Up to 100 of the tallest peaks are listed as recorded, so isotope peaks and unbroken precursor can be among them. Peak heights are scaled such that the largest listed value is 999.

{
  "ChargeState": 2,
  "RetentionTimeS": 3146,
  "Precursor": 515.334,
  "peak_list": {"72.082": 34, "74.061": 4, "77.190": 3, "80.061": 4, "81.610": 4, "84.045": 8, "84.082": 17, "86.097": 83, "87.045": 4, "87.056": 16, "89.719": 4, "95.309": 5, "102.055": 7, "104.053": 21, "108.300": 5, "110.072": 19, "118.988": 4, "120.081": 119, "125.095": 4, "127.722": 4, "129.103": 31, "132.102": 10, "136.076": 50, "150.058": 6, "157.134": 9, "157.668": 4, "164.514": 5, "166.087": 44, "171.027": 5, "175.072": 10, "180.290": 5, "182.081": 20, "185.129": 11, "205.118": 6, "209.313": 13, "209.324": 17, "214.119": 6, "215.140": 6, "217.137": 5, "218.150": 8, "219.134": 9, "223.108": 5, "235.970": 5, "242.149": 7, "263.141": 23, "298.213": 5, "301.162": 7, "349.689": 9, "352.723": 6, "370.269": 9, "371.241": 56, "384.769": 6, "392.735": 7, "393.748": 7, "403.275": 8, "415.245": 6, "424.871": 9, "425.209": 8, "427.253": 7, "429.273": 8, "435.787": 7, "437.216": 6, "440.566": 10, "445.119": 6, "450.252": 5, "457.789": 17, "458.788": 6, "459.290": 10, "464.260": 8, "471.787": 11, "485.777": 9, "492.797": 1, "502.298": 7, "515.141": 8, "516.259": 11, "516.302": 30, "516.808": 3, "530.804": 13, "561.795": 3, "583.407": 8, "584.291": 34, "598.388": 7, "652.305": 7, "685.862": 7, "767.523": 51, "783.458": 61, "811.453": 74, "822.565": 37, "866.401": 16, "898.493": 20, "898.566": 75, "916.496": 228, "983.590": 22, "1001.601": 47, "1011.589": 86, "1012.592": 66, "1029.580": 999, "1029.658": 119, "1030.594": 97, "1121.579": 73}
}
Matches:
  KRLKGALML	90%
Calculated mass: 1028.6529 Da; Share of listed intensity explained: 13%; Bond coverage: 3 of 8; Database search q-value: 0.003; Source protein: Apoptotic chromatin condensation inducer in the nucleus (ACIN1, Q9UKV3); Position in protein: 100-108; Species: Homo sapiens; Neutral mass: 1028.653 Da
Fragment assignments:
- precursor, 1029.658
- Imm-L/I, 86.097
- b8, 898.566
- b7, 767.523
- y2, 263.141
- Imm-M, 104.053
- Imm-K-NH3, 84.082
- y1, 132.102
- b5, 583.407

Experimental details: The sample material stems from Homo sapiens. Proteogenomic study of the MHC class I immunopeptidome of primary non-small cell lung cancer tumors, using sample-specific RNA-seq databases to identify MHC I-associated peptides and classify them as mutated or unmutated tumor antigens. All runs are tumor samples from individual patients, some injected twice, with no treatment or control groups. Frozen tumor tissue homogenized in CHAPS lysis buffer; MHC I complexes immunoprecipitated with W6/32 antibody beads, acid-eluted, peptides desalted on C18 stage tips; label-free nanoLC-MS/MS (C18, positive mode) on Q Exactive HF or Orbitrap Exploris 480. Experimental condition: material: lung tumor tissue; clinical group: non-small cell lung carcinoma; extract: MHC class I immunoprecipitation (W6/32), eluted peptides. No digest: the peptides were measured without adding a protease.